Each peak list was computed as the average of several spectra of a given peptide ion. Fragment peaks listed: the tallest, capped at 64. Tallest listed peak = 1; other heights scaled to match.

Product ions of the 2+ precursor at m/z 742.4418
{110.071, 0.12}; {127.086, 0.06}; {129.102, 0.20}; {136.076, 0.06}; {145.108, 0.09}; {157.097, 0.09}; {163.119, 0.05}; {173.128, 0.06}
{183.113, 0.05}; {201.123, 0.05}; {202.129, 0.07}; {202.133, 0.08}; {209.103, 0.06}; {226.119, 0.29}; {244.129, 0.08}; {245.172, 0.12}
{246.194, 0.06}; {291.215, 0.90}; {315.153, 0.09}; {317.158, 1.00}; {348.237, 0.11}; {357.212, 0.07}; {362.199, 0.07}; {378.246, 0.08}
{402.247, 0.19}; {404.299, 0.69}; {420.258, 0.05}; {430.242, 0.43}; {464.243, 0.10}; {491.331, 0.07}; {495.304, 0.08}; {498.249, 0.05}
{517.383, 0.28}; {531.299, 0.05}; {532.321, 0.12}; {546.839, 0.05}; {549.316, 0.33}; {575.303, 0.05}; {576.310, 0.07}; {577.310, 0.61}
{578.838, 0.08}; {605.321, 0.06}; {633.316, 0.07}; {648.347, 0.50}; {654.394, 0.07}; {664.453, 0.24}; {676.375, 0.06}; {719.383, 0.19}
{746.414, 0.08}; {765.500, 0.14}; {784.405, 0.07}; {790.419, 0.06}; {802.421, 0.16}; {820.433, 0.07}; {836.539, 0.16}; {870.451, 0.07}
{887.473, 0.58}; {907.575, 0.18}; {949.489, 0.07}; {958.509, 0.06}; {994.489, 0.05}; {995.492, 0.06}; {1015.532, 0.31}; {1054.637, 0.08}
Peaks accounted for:
291.215	y1 +K(itraq4)
404.299	y2 +I
517.383	y3 +L
664.453	y4 +F
765.500	y5 +T
836.539	y6 +A
907.575	y7 +A
1054.637	y8 +F
202.129	b1 +(itraq4)-G
317.158	b2 +D
430.242	b3 +L
577.310	b4 +F
648.347	b5 +A
719.383	b6 +A
820.433	b7 +T
802.421	b7-H2O
949.489	b8-H2O
402.247	a3
549.316	a4
226.119	AAT-H2O internal
244.129	AAT internal
145.108	whole tag
Suggested sequence: (itraq4)-GDLFAATFLIK(itraq4)
Estimated confidence: 99%
Monoisotopic mass: 1482.8690 Da
Matched intensity: 64%
Order taken from the database: none

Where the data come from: Biological source: Plasmodium falciparum. Fragmentation = HCD.